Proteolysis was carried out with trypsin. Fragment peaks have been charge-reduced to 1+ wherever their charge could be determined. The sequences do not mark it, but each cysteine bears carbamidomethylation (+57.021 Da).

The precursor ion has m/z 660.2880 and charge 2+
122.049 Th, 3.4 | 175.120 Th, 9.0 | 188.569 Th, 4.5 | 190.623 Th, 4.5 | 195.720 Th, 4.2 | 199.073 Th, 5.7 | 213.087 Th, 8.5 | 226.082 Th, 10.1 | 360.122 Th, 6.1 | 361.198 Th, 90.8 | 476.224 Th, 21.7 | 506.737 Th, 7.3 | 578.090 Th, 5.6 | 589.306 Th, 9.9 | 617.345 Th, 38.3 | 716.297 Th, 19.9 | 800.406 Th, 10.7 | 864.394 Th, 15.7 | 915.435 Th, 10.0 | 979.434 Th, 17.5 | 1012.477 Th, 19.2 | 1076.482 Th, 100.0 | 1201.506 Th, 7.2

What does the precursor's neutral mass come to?
First m/z − 1.00728, then × 2: 1318.561 Da.

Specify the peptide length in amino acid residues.
The peptide is 10 residues long.

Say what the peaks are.
1076.482 -> y8; 361.198 -> y2; 476.224 -> y3; 1012.477 -> y8-CH4SO; 979.434 -> y7; 864.394 -> y6; 800.406 -> y6-CH4SO; 226.082 -> b2-H2O; 915.435 -> y7-CH4SO; 589.306 -> y4; 175.120 -> y1; 213.087 -> internal PD; 360.122 -> internal PDM(+15.99)

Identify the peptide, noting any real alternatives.
ENPDM(+15.99)QIDWR (firm, 99%)

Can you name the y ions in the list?
y1, y2, y3, y4, y6, y7 and y8.

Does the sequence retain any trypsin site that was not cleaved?
There are none.

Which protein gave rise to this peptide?
Uncharacterized protein LOC113498285 (LOC113498285, A0A7E5W162, Trichoplusia ni), residues 479 to 488.